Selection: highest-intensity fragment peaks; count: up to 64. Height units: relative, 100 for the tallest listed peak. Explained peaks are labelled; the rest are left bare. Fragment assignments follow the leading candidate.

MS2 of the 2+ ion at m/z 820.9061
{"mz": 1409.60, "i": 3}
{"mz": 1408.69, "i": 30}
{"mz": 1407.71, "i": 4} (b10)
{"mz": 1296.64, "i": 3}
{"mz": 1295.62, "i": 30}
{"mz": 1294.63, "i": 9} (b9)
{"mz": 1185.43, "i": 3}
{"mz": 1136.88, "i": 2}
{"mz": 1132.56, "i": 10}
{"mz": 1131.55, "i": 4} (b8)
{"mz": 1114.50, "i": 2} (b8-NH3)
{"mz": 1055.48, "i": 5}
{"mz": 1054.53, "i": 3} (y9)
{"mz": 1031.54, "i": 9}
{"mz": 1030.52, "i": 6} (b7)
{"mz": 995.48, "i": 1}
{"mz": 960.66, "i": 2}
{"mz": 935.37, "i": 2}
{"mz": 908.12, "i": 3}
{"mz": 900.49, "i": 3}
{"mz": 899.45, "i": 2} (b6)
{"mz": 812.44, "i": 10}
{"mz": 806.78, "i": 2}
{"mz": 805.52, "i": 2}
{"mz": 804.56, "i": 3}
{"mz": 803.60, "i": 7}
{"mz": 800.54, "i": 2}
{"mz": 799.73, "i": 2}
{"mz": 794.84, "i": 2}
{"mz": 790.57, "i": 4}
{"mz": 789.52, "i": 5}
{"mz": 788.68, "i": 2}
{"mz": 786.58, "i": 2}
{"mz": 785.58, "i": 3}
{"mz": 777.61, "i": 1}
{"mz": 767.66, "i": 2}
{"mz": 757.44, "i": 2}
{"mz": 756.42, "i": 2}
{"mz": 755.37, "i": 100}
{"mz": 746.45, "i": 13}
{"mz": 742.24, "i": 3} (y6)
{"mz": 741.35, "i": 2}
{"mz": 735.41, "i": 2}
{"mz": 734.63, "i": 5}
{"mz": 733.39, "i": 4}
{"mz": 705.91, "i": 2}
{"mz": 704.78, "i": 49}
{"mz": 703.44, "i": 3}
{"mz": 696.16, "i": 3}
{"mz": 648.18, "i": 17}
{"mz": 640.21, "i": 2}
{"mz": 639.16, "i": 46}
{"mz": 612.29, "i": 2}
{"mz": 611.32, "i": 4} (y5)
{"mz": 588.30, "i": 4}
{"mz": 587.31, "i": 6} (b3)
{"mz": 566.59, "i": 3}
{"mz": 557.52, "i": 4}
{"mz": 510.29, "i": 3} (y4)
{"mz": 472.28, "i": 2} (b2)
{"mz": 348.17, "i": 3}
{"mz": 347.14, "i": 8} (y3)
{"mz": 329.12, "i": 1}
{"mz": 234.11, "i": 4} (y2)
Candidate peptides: {"[TMT6plex]-ELDPTNMTYITN": "highly likely, 90%"}
Formula: C68[13C]4H114N15[15N]O25S; Monoisotopic mass: 1639.7966 Da; Mass error: +0.6 ppm; Explained intensity: 12%; From protein: Stress-induced-phosphoprotein 1 (STIP1, P31948); Observed mass: 1639.798 Da; Peptide ends: one end was not made by the enzyme

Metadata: The sample under study is from Homo sapiens. Sample details: fraction: 18. Digestion: trypsin. The mass spectrometer used was Orbitrap Fusion Lumos, with CID as the fragmentation method. MS2 resolution: low (0.5 m/z tolerance).